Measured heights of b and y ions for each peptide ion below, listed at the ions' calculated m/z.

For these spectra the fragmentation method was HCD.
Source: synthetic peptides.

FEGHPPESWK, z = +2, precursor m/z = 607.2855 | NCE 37
m/z 147.113 (I 170) [y1] m/z 277.118 (I 60) [b2] m/z 333.192 (I 90) [y2] m/z 334.140 (I 20) [b3] m/z 372.190 (I 50) [y6++] m/z 420.224 (I 130) [y3] m/z 440.719 (I 20) [y7++] m/z 471.199 (I 140) [b4]
m/z 533.751 (I 10) [y9++] m/z 549.267 (I 40) [y4] m/z 568.251 (I 40) [b5] m/z 646.320 (I 270) [y5] m/z 743.372 (I 1000) [y6] m/z 794.347 (I 20) [b7] m/z 881.379 (I 40) [b8] m/z 937.453 (I 40) [y8]

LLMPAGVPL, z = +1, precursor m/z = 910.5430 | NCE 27
m/z 227.175 (I 40) [b2] m/z 229.155 (I 100) [y2] m/z 328.223 (I 10) [y3] m/z 358.216 (I 20) [b3] m/z 526.306 (I 30) [b5] m/z 553.334 (I 260) [y6] m/z 583.327 (I 120) [b6] m/z 682.396 (I 1000) [b7]
m/z 684.375 (I 60) [y7] m/z 779.448 (I 10) [b8]

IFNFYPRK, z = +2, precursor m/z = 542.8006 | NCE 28
m/z 147.113 (I 260) [y1] m/z 261.160 (I 260) [b2] m/z 375.203 (I 110) [b3] m/z 400.267 (I 210) [y3] m/z 412.724 (I 250) [y6++] m/z 486.259 (I 420) [y7++] m/z 563.330 (I 280) [y4] m/z 710.398 (I 360) [y5]
m/z 824.441 (I 1000) [y6] m/z 938.488 (I 30) [b7] m/z 971.510 (I 320) [y7]

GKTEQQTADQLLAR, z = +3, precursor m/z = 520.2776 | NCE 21
m/z 175.119 (I 80) [y1] m/z 180.124 (I 10) [y3++] m/z 186.124 (I 220) [b2] m/z 236.666 (I 50) [y4++] m/z 246.156 (I 330) [y2] m/z 272.640 (I 20) [b5++] m/z 287.171 (I 20) [b3] m/z 300.695 (I 110) [y5++]
m/z 336.669 (I 90) [b6++] m/z 358.208 (I 220) [y6++] m/z 359.240 (I 1000) [y3] m/z 387.193 (I 310) [b7++] m/z 393.727 (I 60) [y7++] m/z 416.214 (I 50) [b4] m/z 422.712 (I 190) [b8++] m/z 444.251 (I 80) [y8++]
m/z 472.324 (I 710) [y4] m/z 480.225 (I 280) [b9++] m/z 508.280 (I 180) [y9++] m/z 544.254 (I 390) [b10++] m/z 572.309 (I 40) [y10++] m/z 600.383 (I 340) [y5] m/z 600.796 (I 270) [b11++] m/z 657.338 (I 50) [b12++]
m/z 672.331 (I 140) [b6] m/z 687.355 (I 40) [y12++] m/z 692.857 (I 20) [b13++] m/z 715.410 (I 790) [y6] m/z 773.379 (I 130) [b7] m/z 786.447 (I 250) [y7] m/z 844.416 (I 170) [b8] m/z 887.495 (I 90) [y8]
m/z 959.443 (I 100) [b9] m/z 1087.501 (I 80) [b10] m/z 1200.585 (I 10) [b11]

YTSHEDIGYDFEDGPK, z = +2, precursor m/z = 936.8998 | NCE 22
m/z 244.166 (I 40) [y2] m/z 301.187 (I 590) [y3] m/z 416.214 (I 60) [y4] m/z 489.209 (I 240) [b4] m/z 618.252 (I 310) [b5] m/z 692.325 (I 190) [y6] m/z 733.279 (I 370) [b6] m/z 761.328 (I 640) [y13++]
m/z 804.844 (I 1000) [y14++] m/z 807.352 (I 190) [y7] m/z 846.363 (I 730) [b7] m/z 855.368 (I 190) [y15++] m/z 903.384 (I 70) [b8] m/z 970.415 (I 140) [y8] m/z 1027.437 (I 880) [y9] m/z 1066.448 (I 60) [b9]
m/z 1140.521 (I 270) [y10] m/z 1181.475 (I 170) [b10] m/z 1255.548 (I 420) [y11] m/z 1384.590 (I 300) [y12] m/z 1572.613 (I 460) [b13]